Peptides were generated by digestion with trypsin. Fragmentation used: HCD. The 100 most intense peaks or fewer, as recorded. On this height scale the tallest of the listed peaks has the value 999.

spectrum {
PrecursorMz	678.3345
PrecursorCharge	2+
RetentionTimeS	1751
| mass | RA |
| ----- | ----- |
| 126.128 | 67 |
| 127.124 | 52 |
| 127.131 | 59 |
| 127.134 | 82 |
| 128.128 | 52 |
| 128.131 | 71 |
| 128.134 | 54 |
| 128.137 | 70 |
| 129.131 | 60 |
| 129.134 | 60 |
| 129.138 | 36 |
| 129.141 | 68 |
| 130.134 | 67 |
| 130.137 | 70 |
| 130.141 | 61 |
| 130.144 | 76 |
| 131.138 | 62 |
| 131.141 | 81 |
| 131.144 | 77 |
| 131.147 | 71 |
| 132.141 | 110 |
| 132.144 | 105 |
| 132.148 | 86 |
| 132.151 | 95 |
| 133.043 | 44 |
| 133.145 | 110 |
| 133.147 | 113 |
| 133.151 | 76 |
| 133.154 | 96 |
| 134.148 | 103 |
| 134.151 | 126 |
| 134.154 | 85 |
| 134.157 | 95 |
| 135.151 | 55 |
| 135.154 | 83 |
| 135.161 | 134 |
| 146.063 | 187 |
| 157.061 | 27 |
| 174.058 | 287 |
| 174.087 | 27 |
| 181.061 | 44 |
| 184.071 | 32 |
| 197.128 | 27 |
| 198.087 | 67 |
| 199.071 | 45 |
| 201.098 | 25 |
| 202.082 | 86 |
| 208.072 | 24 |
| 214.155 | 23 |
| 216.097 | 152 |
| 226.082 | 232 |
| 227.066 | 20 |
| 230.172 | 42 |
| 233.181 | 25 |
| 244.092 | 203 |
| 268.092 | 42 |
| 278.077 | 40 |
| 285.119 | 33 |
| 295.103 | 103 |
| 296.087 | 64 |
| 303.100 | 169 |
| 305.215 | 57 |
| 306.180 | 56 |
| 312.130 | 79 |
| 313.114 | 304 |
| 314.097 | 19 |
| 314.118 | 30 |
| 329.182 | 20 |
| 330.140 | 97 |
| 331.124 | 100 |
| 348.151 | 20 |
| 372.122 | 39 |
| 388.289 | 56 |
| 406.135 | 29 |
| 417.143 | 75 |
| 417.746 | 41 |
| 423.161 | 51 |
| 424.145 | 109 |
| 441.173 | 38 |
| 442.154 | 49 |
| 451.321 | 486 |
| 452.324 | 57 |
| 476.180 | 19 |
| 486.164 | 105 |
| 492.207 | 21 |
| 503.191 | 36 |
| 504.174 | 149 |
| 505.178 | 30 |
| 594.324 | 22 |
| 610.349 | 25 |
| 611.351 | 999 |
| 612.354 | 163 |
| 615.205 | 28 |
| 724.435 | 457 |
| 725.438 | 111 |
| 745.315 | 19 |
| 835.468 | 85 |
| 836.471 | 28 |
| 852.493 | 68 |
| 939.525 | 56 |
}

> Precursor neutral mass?
The expression (m/z − 1.00728) × 2 evaluates to 1354.654 Da.

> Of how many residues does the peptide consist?
Peptide length = 8 residues.

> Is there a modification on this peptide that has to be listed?
Yes, modified as follows: acetylation on the N-terminus, carbamidomethylation on C7 and a TMTpro tag on K8.

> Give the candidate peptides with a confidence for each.
1. (+42.01)-MENSQLC(+57.02)K(+304.21), very strong

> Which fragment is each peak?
{"451.321": "y1+", "611.351": "y2+", "724.435": "y3+", "852.493": "y4+", "939.525": "y5+", "174.058": "b1+", "303.100": "b2+", "417.143": "b3+", "504.174": "b4+", "745.315": "b6+", "594.324": "y2-NH3+", "835.468": "y4-NH3+", "486.164": "b4-H2O+", "615.205": "b5-NH3+", "146.063": "a1+", "476.180": "a4+", "174.087": "internal NS-CO", "184.071": "internal NS-H2O", "198.087": "internal SQ-H2O", "202.082": "internal NS", "216.097": "internal SQ", "226.082": "internal EN-H2O", "244.092": "internal EN", "312.130": "internal NSQ-H2O", "313.114": "internal ENS-H2O", "329.182": "internal SQL", "330.140": "internal NSQ", "331.124": "internal ENS", "133.043": "immonium C(cam)", "305.215": "intact tag", "126.128": "reporter ion", "127.124": "reporter ion", "127.131": "reporter ion", "127.134": "reporter ion", "128.128": "reporter ion", "128.131": "reporter ion", "128.134": "reporter ion", "128.137": "reporter ion", "129.131": "reporter ion", "129.134": "reporter ion", "129.138": "reporter ion", "129.141": "reporter ion", "130.134": "reporter ion", "130.137": "reporter ion", "130.141": "reporter ion", "130.144": "reporter ion", "131.138": "reporter ion", "131.141": "reporter ion", "131.144": "reporter ion", "131.147": "reporter ion", "132.141": "reporter ion", "132.144": "reporter ion", "132.148": "reporter ion", "132.151": "reporter ion", "133.145": "reporter ion", "133.147": "reporter ion", "133.151": "reporter ion", "133.154": "reporter ion", "134.148": "reporter ion", "134.151": "reporter ion", "134.154": "reporter ion", "134.157": "reporter ion", "135.151": "reporter ion", "135.154": "reporter ion", "135.161": "reporter ion", "314.118": "internal ENS-H2O 13C", "452.324": "y1+ 13C", "505.178": "b4+ 13C", "612.354": "y2+ 13C", "725.438": "y3+ 13C", "836.471": "y4-NH3+ 13C"}

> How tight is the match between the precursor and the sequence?
Error in ppm: -0.1 (calculated m/z 678.3346).

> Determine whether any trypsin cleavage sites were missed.
Count: 0.

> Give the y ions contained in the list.
y1, y2, y3, y4 and y5.

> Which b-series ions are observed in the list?
b1, b2, b3, b4 and b6.